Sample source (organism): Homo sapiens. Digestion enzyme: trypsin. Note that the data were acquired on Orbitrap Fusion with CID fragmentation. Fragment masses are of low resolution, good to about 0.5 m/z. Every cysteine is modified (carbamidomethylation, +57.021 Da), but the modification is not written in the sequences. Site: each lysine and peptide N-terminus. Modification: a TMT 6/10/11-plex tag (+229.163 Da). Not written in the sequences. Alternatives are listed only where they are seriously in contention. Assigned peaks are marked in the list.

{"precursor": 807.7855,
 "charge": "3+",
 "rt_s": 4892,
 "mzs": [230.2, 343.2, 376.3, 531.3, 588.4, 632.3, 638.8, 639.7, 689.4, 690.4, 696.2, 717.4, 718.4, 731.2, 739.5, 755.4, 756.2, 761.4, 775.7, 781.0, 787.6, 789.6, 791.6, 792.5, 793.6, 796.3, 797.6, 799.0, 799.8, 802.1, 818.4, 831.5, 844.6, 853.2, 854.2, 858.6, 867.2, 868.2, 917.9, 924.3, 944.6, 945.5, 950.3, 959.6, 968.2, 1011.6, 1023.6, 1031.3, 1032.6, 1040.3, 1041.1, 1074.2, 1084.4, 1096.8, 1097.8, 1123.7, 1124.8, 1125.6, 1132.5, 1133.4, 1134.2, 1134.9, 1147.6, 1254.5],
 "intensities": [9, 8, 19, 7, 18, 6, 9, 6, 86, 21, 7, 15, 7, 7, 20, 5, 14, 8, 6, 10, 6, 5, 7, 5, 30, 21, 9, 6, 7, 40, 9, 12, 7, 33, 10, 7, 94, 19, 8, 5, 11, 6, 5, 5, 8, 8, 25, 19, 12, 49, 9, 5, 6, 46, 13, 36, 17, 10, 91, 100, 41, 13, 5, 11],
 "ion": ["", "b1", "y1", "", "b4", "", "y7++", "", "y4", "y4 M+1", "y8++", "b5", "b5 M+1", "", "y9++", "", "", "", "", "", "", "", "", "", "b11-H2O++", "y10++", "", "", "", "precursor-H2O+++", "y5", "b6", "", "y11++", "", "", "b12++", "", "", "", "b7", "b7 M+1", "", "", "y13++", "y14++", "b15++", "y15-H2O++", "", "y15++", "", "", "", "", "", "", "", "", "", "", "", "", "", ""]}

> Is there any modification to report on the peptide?
None to report.

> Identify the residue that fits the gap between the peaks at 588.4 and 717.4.
Gap of 129.0 observed, consistent with residue mass 129.0 for glutamate (E).

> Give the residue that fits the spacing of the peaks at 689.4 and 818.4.
Gap of 129.0 observed, consistent with residue mass 129.0 for glutamate (E).

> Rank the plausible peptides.
IGSTENISNTKEPSEK, 0.99

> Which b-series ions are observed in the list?
b1, b4, b5, b6, b7, b12 and b15.

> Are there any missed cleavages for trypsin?
Missed cleavages: 1; C-terminal to K11.